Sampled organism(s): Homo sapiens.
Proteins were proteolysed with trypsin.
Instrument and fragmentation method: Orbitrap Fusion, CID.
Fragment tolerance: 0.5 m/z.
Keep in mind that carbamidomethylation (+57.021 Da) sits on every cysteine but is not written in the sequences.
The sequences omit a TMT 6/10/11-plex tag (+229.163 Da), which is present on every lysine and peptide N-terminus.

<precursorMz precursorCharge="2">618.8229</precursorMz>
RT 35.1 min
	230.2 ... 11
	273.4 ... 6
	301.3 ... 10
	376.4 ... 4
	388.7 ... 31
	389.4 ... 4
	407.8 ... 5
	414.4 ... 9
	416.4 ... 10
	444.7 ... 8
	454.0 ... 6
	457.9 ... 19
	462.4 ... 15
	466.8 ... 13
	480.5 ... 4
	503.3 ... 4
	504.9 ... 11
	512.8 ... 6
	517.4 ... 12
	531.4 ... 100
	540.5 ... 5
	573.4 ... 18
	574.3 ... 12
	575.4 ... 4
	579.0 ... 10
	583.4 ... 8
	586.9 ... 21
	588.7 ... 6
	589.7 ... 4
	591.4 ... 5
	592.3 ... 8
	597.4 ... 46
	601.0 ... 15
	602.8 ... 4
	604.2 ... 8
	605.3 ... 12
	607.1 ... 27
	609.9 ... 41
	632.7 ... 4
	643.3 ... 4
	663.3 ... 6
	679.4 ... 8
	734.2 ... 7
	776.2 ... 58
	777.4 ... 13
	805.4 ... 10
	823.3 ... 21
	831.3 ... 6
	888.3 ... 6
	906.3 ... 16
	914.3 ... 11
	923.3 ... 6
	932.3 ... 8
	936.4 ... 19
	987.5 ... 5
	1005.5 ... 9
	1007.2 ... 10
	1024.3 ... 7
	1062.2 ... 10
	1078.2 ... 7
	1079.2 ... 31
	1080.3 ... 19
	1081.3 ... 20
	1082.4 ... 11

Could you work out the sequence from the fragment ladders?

The 2+ precursor at m/z 618.8229 corresponds to a neutral mass of 1235.631 Da.

y series | from C-terminus | start H2O + H+ (19.018):
y(n) 503.3: +484.3 = a gap, not read here
y(n) 663.3: +160.0 = C(+57.02)
y(n) 823.3: +160.0 = C(+57.02)
y(n) 936.4: +113.1 = L/I
Delta mass, final y ion to intact peptide (MH+): 300.2 = A with the terminal +229.16

The b series is read from the N-terminus and starts from a proton (1.007):
b1 301.3: +300.3 = A with the terminal +229.16
b2 414.4: +113.1 = L/I
b4 734.2: +319.8 = tentatively C(+57.02) + C(+57.02)
b5 805.4: +71.2 = A
b6 906.3: +100.9 = T
b7 1005.5: +99.2 = V
Delta mass, final b ion to full peptide (MH+ minus water): 213.1 = a gap, perhaps G + R, or N + V

What the steps support is ALCCATV<213.1>; they leave the rest open. Read L as L or I.

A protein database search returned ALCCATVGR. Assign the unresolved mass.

213.1: GR, 213.123 by calculation
Peptide mass: 1235.632 Da (calculated).

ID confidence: 99%
Peak annotations: 301.3 b1+, 414.4 b2+, 503.3 y5+, 609.9 parent-H2O++, 663.3 y6+, 734.2 b4+, 805.4 b5+, 823.3 y7+, 888.3 b6-H2O+, 906.3 b6+, 936.4 y8+, 987.5 b7-H2O+, 1005.5 b7+